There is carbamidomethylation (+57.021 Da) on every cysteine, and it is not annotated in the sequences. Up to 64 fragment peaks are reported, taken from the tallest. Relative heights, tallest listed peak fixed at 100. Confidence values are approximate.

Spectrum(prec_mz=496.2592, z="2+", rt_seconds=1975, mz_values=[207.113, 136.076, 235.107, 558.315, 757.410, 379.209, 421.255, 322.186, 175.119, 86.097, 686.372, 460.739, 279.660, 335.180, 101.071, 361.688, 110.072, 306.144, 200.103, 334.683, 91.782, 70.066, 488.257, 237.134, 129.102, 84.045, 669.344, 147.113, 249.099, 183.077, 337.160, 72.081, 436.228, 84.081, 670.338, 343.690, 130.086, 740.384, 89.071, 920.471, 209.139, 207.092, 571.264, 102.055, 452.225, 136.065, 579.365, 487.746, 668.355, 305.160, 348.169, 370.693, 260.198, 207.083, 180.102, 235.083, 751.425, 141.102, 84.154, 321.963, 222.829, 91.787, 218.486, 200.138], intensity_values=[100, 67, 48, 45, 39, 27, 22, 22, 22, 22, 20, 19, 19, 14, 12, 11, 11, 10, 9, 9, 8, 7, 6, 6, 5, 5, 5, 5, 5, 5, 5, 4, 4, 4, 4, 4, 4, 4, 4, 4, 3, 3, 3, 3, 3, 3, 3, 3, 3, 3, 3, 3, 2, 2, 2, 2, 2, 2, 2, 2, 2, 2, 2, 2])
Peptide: AYAQHVFR
Match confidence: 0.99
Elemental formula: C46H66N14O11
Calculated monoisotopic mass: 990.5035 Da
Organism: Mus musculus
Order not fixed by the main ion series: none
Ions assigned:
* 72.081 = V immonium
* 84.045 = Q-NH3 immonium
* 101.071 = Q immonium
* 110.072 = H immonium
* 136.076 = Y immonium
* 175.119 = y1
* 200.103 = internal AQ
* 207.113 = a2
* 209.139 = internal HV-CO
* 235.107 = b2
* 237.134 = internal HV
* 279.660 = y4++
* 305.160 = y2-NH3
* 306.144 = b3
* 322.186 = y2
* 335.180 = y5-NH3++
* 337.160 = internal AQH
* 343.690 = y5++
* 370.693 = y6-NH3++
* 379.209 = y6++
* 421.255 = y3
* 436.228 = internal AQHV
* 452.225 = y7-NH3++
* 460.739 = y7++
* 487.746 = precursor-NH3++
* 558.315 = y4
* 571.264 = b5
* 669.344 = y5-NH3
* 686.372 = y5
* 740.384 = y6-NH3
* 757.410 = y6
* 920.471 = y7

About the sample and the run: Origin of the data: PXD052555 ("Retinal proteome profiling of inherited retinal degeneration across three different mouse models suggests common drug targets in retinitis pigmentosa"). The origin of the sample is Mus musculus. The sample: material: retina; genotype: wild type; health: healthy; time: postnatal day 38; setting: dark rearing to postnatal day 28, then cyclic light rearing for 9 days; sex: female. The protease used was trypsin. Tandem mass spectra were obtained on Q Exactive by means of HCD fragmentation.